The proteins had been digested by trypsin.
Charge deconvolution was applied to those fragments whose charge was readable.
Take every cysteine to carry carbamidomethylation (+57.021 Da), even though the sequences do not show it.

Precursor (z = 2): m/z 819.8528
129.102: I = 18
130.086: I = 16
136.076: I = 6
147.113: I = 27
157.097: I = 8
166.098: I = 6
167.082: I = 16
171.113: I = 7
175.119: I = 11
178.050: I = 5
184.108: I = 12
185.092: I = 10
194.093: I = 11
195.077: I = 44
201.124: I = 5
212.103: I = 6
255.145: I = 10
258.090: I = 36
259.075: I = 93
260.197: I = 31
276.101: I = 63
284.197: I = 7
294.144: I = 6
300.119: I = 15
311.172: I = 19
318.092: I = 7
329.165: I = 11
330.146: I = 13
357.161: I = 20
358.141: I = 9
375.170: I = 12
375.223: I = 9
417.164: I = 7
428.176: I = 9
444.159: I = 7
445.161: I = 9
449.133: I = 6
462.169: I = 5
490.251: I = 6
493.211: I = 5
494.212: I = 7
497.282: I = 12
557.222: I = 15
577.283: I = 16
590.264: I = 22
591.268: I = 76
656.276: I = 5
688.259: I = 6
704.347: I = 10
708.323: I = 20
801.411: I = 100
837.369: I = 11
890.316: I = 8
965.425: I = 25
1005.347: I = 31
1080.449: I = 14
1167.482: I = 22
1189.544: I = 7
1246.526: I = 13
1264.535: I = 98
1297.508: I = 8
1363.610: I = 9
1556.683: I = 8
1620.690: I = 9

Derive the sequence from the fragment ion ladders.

For the precursor at m/z 819.8528 in charge state 2+, the neutral mass is 1637.691 Da.

Series: y; read from: C-terminus; start: water plus a proton (19.018):
y1 147.113: +128.095 = K
y2 260.197: +113.084 = L/I
y3 375.223: +115.026 = D
y4 490.251: +115.028 = D
y5 577.283: +87.032 = S
y6 708.323: +131.040 = M
y7 837.369: +129.046 = E
y? 965.425: +128.056 = a gap (could be Q, or A + G, in either order)
y? 1080.449: +115.024 = D
y? 1167.482: +87.033 = S
y? 1264.535: +97.053 = P
y? 1363.610: +99.075 = V
Last y ion to whole peptide (MH+): 275.09 = a gap (could be M(+15.99) + Q, in either order)

Starting from a proton (1.007), the b series reads from the N-terminus:
b2 276.101: +275.094 = a gap (could be M(+15.99) + Q, in either order)
b3 375.170: +99.069 = V

The steps fix [275.094 Da]VPSD[128.056 Da]EMSDDLK, where a mass stands for residues that they leave open. Leu and Ile weigh the same, so both are written L.

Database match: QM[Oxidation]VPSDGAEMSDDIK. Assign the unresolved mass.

275.094 Da is QM[Oxidation], whose residues add up to 275.094.
128.056 Da is GA, whose residues add up to 128.059.
The whole peptide comes to 1637.691 Da, against 1637.691 measured.

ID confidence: 99%
Peak assignments: 129.102 y1-H2O+; 130.086 y1-NH3+; 147.113 y1+; 157.097 internal-PS-CO; 167.082 internal-PS-H2O; 185.092 internal-PS; 212.103 b2-CH4SO+; 258.090 b2-H2O+; 259.075 b2-NH3+; 260.197 y2+; 276.101 b2+; 300.119 internal-PSD; 311.172 b3-CH4SO+; 318.092 internal-SDD; 357.161 b3-H2O+; 358.141 b3-NH3+; 375.170 b3+; 375.223 y3+; 428.176 internal-PSDGA; 449.133 internal-MSDD; 490.251 y4+; 557.222 internal-PSDGAE; 577.283 y5+; 656.276 b6-H2O+; 708.323 y6+; 837.369 y7+; 965.425 y9+; 1080.449 y10+; 1167.482 y11+; 1246.526 y12-H2O+; 1264.535 y12+; 1363.610 y13+